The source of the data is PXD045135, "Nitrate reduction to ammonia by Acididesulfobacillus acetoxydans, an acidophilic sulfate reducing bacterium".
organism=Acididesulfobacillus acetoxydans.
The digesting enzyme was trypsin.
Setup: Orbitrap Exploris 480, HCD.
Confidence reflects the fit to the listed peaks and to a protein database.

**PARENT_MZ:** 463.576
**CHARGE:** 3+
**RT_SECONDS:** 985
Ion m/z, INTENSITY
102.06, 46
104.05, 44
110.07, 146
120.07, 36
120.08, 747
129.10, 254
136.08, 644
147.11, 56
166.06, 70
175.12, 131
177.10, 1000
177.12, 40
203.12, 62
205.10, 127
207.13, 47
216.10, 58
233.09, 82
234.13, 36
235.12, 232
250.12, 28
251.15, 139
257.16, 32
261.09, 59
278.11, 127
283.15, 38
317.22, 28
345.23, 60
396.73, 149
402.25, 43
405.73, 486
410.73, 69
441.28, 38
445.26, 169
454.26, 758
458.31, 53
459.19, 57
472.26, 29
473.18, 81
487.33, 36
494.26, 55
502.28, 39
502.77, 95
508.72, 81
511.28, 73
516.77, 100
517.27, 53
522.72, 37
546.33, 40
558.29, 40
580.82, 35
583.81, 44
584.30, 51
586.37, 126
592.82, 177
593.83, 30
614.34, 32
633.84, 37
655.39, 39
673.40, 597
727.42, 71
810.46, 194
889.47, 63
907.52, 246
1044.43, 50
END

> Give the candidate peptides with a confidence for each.
GFYNPHSQIAVR (confidence 0.99)

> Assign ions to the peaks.
110.07 = immonium H; 120.08 = immonium F; 136.08 = immonium Y; 175.12 = y1; 177.10 = a2; 205.10 = b2; 207.13 = internal PH-CO; 216.10 = internal SQ; 235.12 = internal PH; 250.12 = internal YN-CO; 257.16 = y2-NH3; 278.11 = internal YN; 345.23 = y3; 396.73 = y7-H2O++; 405.73 = y7++; 441.28 = y4-NH3; 445.26 = y8-H2O++; 454.26 = y8++; 458.31 = y4; 502.28 = y9-H2O++; 502.77 = y9-NH3++; 511.28 = y9++; 583.81 = y10-H2O++; 584.30 = y10-NH3++; 586.37 = y5; 592.82 = y10++; 655.39 = y6-H2O; 673.40 = y6; 810.46 = y7; 907.52 = y8

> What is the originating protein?
PUA domain protein (DEACI_1932, A0A8S0W341), residues 53 to 64.

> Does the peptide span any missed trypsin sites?
None were missed.

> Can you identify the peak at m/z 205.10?
m/z 205.10 is labelled b2, which refers to the first 2 residues (GF), charge 1+.